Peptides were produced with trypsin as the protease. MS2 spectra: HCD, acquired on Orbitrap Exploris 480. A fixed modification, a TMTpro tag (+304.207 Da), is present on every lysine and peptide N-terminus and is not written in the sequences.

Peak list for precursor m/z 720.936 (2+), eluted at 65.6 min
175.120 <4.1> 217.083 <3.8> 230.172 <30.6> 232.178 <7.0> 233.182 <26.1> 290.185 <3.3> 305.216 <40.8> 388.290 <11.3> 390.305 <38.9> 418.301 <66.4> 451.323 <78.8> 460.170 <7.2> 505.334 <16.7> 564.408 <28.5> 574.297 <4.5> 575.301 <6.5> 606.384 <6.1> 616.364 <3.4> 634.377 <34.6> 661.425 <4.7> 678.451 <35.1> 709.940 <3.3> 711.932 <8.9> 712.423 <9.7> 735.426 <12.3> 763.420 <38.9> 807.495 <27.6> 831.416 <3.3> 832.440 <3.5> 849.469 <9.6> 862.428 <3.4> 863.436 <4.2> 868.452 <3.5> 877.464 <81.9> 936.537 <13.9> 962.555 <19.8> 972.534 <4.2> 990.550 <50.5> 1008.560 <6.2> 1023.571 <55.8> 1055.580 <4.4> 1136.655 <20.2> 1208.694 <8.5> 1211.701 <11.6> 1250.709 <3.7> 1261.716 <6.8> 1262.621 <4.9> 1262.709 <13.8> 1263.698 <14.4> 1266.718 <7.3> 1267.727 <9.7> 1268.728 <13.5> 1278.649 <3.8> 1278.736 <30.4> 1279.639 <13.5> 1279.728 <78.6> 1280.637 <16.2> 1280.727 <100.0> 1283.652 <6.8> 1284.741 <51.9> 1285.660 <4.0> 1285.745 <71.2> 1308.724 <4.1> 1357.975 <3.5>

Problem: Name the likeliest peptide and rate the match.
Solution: ISEENIK
Probability: 0.85
Runners-up: LSEENIK 0.15
The sequence fits with Ile and with Leu.

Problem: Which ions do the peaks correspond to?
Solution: 877.464 is b5+; 451.323 is y1+; 418.301 is b1+; 1023.571 is y6+; 990.550 is b6+; 305.216 is cleaved tag; 390.305 is a1+; 763.420 is b4+; 678.451 is y3+; 634.377 is b3+; 564.408 is y2+; 807.495 is y4+; 962.555 is a6+; 505.334 is b2+; 936.537 is y5+; 735.426 is a4+; 712.423 is precursor-NH3++; 849.469 is a5+; 711.932 is precursor-H2O++; 460.170 is SEEN internal; 606.384 is a3+; 661.425 is y3-NH3+; 972.534 is b6-H2O+; 217.083 is SE internal; 616.364 is b3-H2O+

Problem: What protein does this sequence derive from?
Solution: AP-2 complex subunit mu (Ap2m1, P84091), residues 96 to 102 (shared; other genes: 1).

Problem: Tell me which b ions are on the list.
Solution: b1, b2, b3, b4, b5 and b6.